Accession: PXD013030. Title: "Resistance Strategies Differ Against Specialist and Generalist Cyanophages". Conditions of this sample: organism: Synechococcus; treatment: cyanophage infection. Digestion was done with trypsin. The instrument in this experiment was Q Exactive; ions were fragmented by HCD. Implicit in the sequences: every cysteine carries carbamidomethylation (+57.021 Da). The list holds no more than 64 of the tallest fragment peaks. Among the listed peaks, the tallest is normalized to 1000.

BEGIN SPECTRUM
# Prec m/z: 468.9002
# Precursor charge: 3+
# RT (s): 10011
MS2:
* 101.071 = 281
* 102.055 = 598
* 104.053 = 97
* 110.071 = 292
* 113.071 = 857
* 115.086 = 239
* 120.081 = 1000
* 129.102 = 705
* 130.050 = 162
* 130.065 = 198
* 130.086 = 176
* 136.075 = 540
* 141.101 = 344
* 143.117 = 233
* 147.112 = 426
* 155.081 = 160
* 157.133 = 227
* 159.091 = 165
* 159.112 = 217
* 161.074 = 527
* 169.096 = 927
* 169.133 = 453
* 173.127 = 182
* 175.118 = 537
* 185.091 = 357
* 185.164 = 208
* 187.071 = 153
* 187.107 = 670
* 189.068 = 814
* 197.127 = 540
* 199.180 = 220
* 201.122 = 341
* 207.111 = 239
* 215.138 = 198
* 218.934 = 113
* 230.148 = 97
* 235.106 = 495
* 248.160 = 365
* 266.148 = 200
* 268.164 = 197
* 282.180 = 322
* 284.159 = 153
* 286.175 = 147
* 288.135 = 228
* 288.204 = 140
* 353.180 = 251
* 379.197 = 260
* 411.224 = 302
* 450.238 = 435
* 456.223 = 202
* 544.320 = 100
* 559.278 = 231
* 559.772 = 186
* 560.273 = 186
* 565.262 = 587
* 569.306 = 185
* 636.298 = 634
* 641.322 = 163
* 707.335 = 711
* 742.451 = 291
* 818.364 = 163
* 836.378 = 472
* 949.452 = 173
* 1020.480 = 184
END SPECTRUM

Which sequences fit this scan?
GMVPAIEAADAMTK [confident]

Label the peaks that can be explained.
102.055,Imm-E
104.053,Imm-M
129.102,y1-H2O
130.086,y1-NH3
147.112,y1
161.074,a2
189.068,b2
230.148,y2-H2O
248.160,y2
268.164,VPA internal
282.180,PAI internal
288.135,b3
379.197,y3
411.224,PAIE internal
450.238,y4
456.223,b5
559.278,y11^2
565.262,y5
569.306,b6
636.298,y6
707.335,y7
818.364,y8-H2O
836.378,y8
949.452,y9

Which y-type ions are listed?
y1, y2, y3, y4, y5, y6, y7, y8, y9 and y11.

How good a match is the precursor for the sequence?
The deviation from the calculated m/z of 468.9002 is -0.1 ppm.

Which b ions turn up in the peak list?
b2, b3, b5 and b6.

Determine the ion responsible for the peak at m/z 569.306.
For m/z 569.306, the assignment is b6: the first 6 residues (GMVPAI), charge 1+.